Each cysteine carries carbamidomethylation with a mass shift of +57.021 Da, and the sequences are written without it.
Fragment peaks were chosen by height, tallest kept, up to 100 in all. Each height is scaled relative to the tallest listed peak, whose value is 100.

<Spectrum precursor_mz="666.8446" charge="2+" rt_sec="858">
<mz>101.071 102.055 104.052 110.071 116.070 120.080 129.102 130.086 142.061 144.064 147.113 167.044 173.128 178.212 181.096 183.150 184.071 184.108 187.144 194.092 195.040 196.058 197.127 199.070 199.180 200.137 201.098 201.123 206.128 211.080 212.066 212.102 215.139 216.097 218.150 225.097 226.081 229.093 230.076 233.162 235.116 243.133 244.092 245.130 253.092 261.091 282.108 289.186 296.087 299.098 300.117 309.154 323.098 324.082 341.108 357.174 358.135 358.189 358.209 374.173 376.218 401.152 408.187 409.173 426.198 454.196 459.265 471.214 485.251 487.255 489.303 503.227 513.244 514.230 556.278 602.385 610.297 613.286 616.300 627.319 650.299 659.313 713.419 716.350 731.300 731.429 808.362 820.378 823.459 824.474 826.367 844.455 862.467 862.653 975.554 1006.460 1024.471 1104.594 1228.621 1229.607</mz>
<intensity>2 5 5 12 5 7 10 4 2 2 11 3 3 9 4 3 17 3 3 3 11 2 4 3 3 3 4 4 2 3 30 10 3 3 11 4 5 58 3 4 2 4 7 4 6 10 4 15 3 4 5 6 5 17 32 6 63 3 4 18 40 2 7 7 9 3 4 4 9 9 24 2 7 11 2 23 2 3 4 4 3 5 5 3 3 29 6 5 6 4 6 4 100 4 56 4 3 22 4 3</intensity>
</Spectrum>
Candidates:
#1 NNEIMELLSAAK [99%]
Calculated mass: 1331.6755 Da
Precursor error: -0.6 ppm
Bond coverage: 10 of 11
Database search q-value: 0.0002
Order taken from the database: none
Identified fragments: 102.055 is Imm-E | 104.052 is Imm-M | 129.102 is y1-H2O | 130.086 is y1-NH3 | 147.113 is y1 | 200.137 is y2-H2O | 201.098 is a2 | 201.123 is y2-NH3 | 211.080 is b2-H2O | 212.066 is b2-NH3 | 215.139 is int(EI-CO) | 216.097 is int(NE-CO) | 218.150 is y2 | 226.081 is int(NE-H2O) | 229.093 is b2 | 243.133 is int(EI) | 244.092 is int(NE) | 245.130 is int(IM) | 261.091 is int(ME) | 289.186 is y3 | 341.108 is b3-NH3 | 357.174 is int(NEI) | 358.135 is b3 | 358.209 is y4-H2O | 374.173 is int(EIM) | 376.218 is y4 | 454.196 is b4-NH3 | 471.214 is b4 | 487.255 is int(IMEL) | 489.303 is y5 | 602.385 is y6 | 713.419 is y7-H2O | 731.300 is b6 | 731.429 is y7 | 826.367 is b7-H2O | 844.455 is y8-H2O | 862.467 is y8 | 975.554 is y9 | 1104.594 is y10

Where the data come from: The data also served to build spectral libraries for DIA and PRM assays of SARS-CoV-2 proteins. Digestion was done with trypsin. Run on Orbitrap Fusion Lumos.